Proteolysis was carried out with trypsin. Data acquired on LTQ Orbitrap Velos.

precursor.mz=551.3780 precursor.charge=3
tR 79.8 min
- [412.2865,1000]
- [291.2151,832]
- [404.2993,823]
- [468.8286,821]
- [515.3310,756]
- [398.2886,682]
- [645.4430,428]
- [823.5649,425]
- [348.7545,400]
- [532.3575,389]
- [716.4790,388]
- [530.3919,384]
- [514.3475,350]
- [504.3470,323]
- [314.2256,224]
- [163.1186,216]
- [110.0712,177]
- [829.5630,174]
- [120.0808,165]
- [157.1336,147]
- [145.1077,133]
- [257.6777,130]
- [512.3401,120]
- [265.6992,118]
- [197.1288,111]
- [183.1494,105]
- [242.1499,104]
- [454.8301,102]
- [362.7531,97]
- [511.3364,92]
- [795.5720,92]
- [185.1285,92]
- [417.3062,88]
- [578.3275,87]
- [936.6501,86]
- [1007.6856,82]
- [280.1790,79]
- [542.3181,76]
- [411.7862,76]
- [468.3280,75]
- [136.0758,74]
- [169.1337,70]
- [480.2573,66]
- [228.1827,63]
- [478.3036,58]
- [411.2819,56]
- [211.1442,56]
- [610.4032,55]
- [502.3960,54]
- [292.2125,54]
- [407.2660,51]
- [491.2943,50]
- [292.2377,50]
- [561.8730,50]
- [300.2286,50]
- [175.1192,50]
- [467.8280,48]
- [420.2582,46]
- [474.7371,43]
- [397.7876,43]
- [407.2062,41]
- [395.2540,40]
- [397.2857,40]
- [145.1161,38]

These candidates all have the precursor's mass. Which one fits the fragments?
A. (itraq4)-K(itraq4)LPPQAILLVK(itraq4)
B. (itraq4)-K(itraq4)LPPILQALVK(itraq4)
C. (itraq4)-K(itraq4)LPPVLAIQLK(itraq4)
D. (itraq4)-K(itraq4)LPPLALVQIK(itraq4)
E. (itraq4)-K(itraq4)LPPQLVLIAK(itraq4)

(itraq4)-K(itraq4)LPPVLAIQLK(itraq4), choice C. Matches (b and y ions) = 7 for A, 7 for B, 18 for C, 9 for D and 7 for E.

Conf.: confident, 99%
Labelled peaks: 291.2151 = y1 +K(itraq4), 404.2993 = y2 +L, 532.3575 = y3 +Q, 645.4430 = y4 +I, 716.4790 = y5 +A, 829.5630 = y6 +L, 561.8730 = y9 2+ +PPV, 417.3062 = b1 +(itraq4)-K(itraq4), 530.3919 = b2 +L, 265.6992 = b2 2+, 314.2256 = b3 2+ +P, 362.7531 = b4 2+ +P, 823.5649 = b5 +V, 412.2865 = b5 2+, 936.6501 = b6 +L, 468.8286 = b6 2+, 1007.6856 = b7 +A, 504.3470 = b7 2+, 514.3475 = y3-H2O, 515.3310 = y3-NH3, 502.3960 = a2, 795.5720 = a5, 157.1336 = internal LA-CO, 169.1337 = internal PV-CO, 183.1494 = internal LP-CO, 185.1285 = internal LA, 197.1288 = internal PV, 211.1442 = internal LP, 242.1499 = internal IQ, 407.2660 = internal LPPV, 478.3036 = internal PPVLA, 145.1077 = cleaved tag